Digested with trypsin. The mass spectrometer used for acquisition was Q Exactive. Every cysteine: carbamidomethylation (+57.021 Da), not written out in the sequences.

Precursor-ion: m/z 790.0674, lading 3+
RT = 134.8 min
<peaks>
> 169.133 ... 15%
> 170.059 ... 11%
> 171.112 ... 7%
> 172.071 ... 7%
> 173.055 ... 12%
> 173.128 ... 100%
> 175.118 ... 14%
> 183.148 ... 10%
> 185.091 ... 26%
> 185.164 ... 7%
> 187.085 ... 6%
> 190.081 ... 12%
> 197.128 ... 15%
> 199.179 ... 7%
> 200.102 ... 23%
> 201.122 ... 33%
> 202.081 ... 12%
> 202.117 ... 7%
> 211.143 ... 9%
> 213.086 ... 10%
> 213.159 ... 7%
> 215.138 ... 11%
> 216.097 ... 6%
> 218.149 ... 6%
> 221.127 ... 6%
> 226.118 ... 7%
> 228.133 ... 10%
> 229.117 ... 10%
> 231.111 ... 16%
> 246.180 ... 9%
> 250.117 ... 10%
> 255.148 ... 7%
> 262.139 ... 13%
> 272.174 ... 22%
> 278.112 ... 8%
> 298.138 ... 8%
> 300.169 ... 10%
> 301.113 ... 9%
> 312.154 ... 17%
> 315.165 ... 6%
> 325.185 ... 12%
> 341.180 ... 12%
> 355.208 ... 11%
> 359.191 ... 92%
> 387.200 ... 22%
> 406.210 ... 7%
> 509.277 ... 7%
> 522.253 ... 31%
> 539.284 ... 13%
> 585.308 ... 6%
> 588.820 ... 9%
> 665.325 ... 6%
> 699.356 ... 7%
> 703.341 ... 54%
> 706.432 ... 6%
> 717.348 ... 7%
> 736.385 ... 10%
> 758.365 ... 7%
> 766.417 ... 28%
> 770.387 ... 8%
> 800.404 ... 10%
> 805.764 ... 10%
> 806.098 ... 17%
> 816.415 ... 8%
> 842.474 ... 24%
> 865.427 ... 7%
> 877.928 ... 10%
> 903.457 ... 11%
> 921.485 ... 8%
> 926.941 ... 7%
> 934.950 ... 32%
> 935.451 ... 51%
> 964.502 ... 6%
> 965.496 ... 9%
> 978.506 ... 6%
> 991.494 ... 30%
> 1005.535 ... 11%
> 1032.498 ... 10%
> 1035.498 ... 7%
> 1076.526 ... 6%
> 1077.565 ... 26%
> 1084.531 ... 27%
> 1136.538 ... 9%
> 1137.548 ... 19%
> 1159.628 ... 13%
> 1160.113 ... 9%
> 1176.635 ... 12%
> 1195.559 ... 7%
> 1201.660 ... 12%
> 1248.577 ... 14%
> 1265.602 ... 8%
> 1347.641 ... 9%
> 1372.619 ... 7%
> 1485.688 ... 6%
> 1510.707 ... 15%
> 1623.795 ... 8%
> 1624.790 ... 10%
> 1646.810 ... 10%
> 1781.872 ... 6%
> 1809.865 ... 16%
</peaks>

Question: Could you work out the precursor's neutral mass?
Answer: By the relation M = (m/z − 1.00728) × 3, M is 2367.180 Da.

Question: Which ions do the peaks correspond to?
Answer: 173.128: a2; 359.191: y3; 935.451: y15 2+ 13C; 201.122: b2; 934.950: y15 2+; 522.253: y4; 991.494: y16 2+; 1084.531: y17 2+; 387.200: b3; 262.139: y2; 341.180: y3-H2O; 736.385: y6; 877.928: y14 2+; 770.387: y12 2+; 315.165: internal-LNS; 978.506: y8

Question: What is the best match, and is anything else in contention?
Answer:
1. SIWLNSQFREEEITLYPDK 0.99

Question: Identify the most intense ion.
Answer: Peak at m/z 173.128, assigned a2: the first 2 residues (SI), charge 1+, minus CO.

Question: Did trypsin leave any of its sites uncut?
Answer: The sequence shows 1: after R9.

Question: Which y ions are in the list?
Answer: y2, y3, y4, y6, y8, y12, y14, y15, y16 and y17.

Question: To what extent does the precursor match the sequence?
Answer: The m/z calculates to 790.0655, so the error is +2.4 ppm.